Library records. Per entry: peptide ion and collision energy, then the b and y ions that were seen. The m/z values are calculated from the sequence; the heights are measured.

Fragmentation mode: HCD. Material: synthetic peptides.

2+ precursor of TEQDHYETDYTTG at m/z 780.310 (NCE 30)
177.087 | 810 y2 / 231.098 | 140 b2 / 278.135 | 170 y3 / 359.156 | 40 b3 / 560.215 | 250 b9 2+ / 611.242 | 190 b5 /
641.747 | 40 b10 2+ / 692.270 | 90 b11 2+ / 774.305 | 230 b6 / 903.348 | 380 b7 / 1004.396 | 170 b8 / 1119.422 | 1000 b9 /
1282.486 | 450 b10 / 1383.534 | 140 b11

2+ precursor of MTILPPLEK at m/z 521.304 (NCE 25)
147.113 | 50 y1 / 233.095 | 250 b2 / 292.176 | 40 y5 2+ / 346.180 | 240 b3 / 405.260 | 10 y7 2+ / 455.784 | 20 y8 2+ /
459.264 | 80 b4 / 486.292 | 80 y4 / 583.345 | 1000 y5 / 696.429 | 300 y6 / 809.513 | 260 y7 / 910.561 | 100 y8

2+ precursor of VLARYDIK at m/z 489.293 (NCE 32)
147.113 | 270 y1 / 213.160 | 40 b2 / 260.197 | 440 y2 / 359.698 | 10 b6 2+ / 439.758 | 40 y7 2+ / 718.388 | 1000 b6 /
765.425 | 140 y6 / 831.472 | 90 b7 / 878.509 | 80 y7

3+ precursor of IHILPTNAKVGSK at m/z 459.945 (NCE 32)
147.113 | 100 y1 / 234.145 | 40 y2 / 251.150 | 870 b2 / 259.668 | 20 y5 2+ / 287.689 | 20 b5 2+ / 291.166 | 120 y3 /
295.187 | 30 y6 2+ / 352.208 | 40 y7 2+ / 364.234 | 510 b3 / 390.235 | 250 y4 / 402.732 | 50 y8 2+ / 451.259 | 1000 y9 2+ /
477.318 | 280 b4 / 507.801 | 240 y10 2+ / 518.330 | 160 y5 / 544.335 | 30 b10 2+ / 564.343 | 40 y11 2+ / 589.367 | 200 y6 /
632.872 | 40 y12 2+ / 675.419 | 20 b6 / 703.410 | 260 y7 / 789.462 | 20 b7 / 804.457 | 170 y8 / 860.499 | 20 b8 /
901.510 | 400 y9 / 1014.594 | 40 y10

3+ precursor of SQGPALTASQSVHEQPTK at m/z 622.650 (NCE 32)
147.113 | 100 y1 / 216.098 | 1000 b2 / 248.160 | 60 y2 / 273.119 | 270 b3 / 345.213 | 540 y3 / 370.190 | 70 y6 2+ /
419.725 | 20 y7 2+ / 463.241 | 30 y8 2+ / 473.272 | 100 y4 / 554.293 | 10 b6 / 570.786 | 200 y10 2+ / 602.314 | 210 y5 /
606.304 | 250 y11 2+ / 656.828 | 850 y12 2+ / 713.370 | 500 y13 2+ / 739.373 | 420 y6 / 748.889 | 210 y14 2+ / 797.415 | 370 y15 2+ /
825.926 | 850 y16 2+ / 838.442 | 150 y7 / 925.474 | 310 y8 / 1053.532 | 120 y9 / 1140.564 | 440 y10 / 1211.601 | 360 y11 /
1312.649 | 460 y12 / 1425.733 | 50 y13 / 1496.770 | 30 y14